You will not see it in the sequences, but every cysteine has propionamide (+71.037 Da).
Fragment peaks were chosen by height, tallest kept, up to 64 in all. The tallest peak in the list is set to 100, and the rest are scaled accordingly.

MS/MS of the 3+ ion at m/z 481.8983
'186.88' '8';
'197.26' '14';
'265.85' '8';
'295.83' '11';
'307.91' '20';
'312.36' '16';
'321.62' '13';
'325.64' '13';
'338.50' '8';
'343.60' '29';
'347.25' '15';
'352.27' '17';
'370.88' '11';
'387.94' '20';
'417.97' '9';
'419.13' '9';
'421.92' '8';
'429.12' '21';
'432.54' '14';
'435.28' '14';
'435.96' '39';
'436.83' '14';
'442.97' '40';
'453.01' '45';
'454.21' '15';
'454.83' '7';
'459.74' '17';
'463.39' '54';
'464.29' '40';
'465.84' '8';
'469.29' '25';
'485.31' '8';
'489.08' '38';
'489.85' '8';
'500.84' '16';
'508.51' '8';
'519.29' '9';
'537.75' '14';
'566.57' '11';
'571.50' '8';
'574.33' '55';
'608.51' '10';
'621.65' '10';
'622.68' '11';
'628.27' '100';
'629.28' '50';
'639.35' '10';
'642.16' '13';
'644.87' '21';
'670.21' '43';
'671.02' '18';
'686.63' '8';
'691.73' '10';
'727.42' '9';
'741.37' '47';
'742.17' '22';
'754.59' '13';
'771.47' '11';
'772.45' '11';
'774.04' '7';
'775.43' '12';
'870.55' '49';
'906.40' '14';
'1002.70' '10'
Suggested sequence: GVDREIAEMMHR [very strong]
Modifications: none
Calculated monoisotopic mass: 1442.6759 Da
Precursor mass error: -1.9 ppm
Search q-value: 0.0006
From protein: Carbon monoxide dehydrogenase (cooS, A0ABQ0EAV4)
Location: 191-202
Organism: Desulfovibrio falkowii
Observed mass: 1442.673 Da
Order not shown by the fragments: V2-I6, H11-R12
What each peak is:
'186.88' '8' [unassigned];
'197.26' '14' [unassigned];
'265.85' '8' [unassigned];
'295.83' '11' [unassigned];
'307.91' '20' [unassigned];
'312.36' '16' [y2];
'321.62' '13' [unassigned];
'325.64' '13' [unassigned];
'338.50' '8' [unassigned];
'343.60' '29' [unassigned];
'347.25' '15' [unassigned];
'352.27' '17' [y5++];
'370.88' '11' [unassigned];
'387.94' '20' [y6++];
'417.97' '9' [unassigned];
'419.13' '9' [unassigned];
'421.92' '8' [unassigned];
'429.12' '21' [unassigned];
'432.54' '14' [unassigned];
'435.28' '14' [unassigned];
'435.96' '39' [b8++];
'436.83' '14' [unassigned];
'442.97' '40' [y3];
'453.01' '45' [unassigned];
'454.21' '15' [unassigned];
'454.83' '7' [unassigned];
'459.74' '17' [unassigned];
'463.39' '54' [y11+++];
'464.29' '40' [unassigned];
'465.84' '8' [unassigned];
'469.29' '25' [unassigned];
'485.31' '8' [unassigned];
'489.08' '38' [unassigned];
'489.85' '8' [unassigned];
'500.84' '16' [unassigned];
'508.51' '8' [unassigned];
'519.29' '9' [unassigned];
'537.75' '14' [unassigned];
'566.57' '11' [unassigned];
'571.50' '8' [unassigned];
'574.33' '55' [y4];
'608.51' '10' [unassigned];
'621.65' '10' [unassigned];
'622.68' '11' [unassigned];
'628.27' '100' [unassigned];
'629.28' '50' [unassigned];
'639.35' '10' [unassigned];
'642.16' '13' [unassigned];
'644.87' '21' [unassigned];
'670.21' '43' [b6];
'671.02' '18' [b6 13C];
'686.63' '8' [unassigned];
'691.73' '10' [unassigned];
'727.42' '9' [unassigned];
'741.37' '47' [b7];
'742.17' '22' [unassigned];
'754.59' '13' [unassigned];
'771.47' '11' [unassigned];
'772.45' '11' [unassigned];
'774.04' '7' [unassigned];
'775.43' '12' [unassigned];
'870.55' '49' [b8];
'906.40' '14' [unassigned];
'1002.70' '10' [unassigned]

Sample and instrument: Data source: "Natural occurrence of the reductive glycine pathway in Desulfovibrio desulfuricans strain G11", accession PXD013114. Taxon: Desulfovibrio falkowii. Protein cleavage by trypsin. The spectra come from LTQ Orbitrap, and fragmentation was by CID. Fragment m/z values are accurate only to about 0.5.